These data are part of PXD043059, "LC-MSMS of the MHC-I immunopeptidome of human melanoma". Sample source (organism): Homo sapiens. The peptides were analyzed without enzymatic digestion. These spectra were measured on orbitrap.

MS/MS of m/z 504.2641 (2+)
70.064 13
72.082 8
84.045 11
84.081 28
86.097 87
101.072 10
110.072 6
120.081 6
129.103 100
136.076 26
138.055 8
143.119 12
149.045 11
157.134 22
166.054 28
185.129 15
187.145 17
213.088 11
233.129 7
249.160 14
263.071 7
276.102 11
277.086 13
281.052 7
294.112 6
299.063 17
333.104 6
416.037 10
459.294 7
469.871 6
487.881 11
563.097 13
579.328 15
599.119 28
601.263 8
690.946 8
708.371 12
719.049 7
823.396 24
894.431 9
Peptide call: IADESFARV
Assignment confidence: more likely than not, 75%
Close rivals: ALDESLFRG (less likely, 25%)
Observed mass: 1006.514 Da
Fragment assignments for the first candidate: 86.097 [imm(L/I)], 823.396 [y7], 157.134 [a2], 579.328 [y5], 185.129 [b2], 708.371 [y6], 84.045 [imm(E-H2O)], 894.431 [y8], 72.082 [imm(V)], 120.081 [imm(F)]